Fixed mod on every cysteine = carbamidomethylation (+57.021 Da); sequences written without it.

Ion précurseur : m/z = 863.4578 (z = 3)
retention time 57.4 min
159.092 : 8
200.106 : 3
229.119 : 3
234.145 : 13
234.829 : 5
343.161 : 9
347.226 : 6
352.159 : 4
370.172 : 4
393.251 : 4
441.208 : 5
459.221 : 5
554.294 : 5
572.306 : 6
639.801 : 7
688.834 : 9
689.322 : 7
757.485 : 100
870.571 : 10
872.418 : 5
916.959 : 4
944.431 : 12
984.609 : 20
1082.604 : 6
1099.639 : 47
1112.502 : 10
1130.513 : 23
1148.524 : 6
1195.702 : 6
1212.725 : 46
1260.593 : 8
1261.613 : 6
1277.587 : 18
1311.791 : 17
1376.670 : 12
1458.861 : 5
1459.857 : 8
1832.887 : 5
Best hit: STAGAALEDAGWFVIDNLPLSLISK (prob. 99%)
Formula: C118H186N28O37
Theoretical neutral mass: 2587.3534 Da
Error: -0.7 ppm
Matched intensity: 83%
Cleavages seen: 12 of 24
Protein match: GlmZ(SRNA)-inactivating NTPase (FEAC_13560, A0A0D8FV89)
Taxon: Ferrimicrobium acidiphilum
Precursor neutral mass: 2587.352 Da
Order taken from the database: S1-A6, E8-G11, P19-L22, S24-K25
Marked peaks:
imm. W 159.092
internal AGA 200.106
internal ID 229.119
y2 234.145
internal IDN 343.161
y3 347.226
b5-H2O 370.172
b6-H2O 441.208
b6 459.221
b7-H2O 554.294
b7 572.306
y7 757.485
y8 870.571
b11 944.431
y9 984.609
y10-NH3 1082.604
y10 1099.639
b12-H2O 1112.502
b12 1130.513
y11-NH3 1195.702
y11 1212.725
b13 1277.587
y12 1311.791
y13 1458.861
y13 iso1 1459.857

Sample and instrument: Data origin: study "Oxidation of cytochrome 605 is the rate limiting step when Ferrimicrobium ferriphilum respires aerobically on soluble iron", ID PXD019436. Organism(s): Ferrimicrobium acidiphilum DSM 19497. Conditions of this sample: strain: DSM 19497; material: cells. Digestion: trypsin. Fragmentation by HCD; spectra measured on Orbitrap Fusion.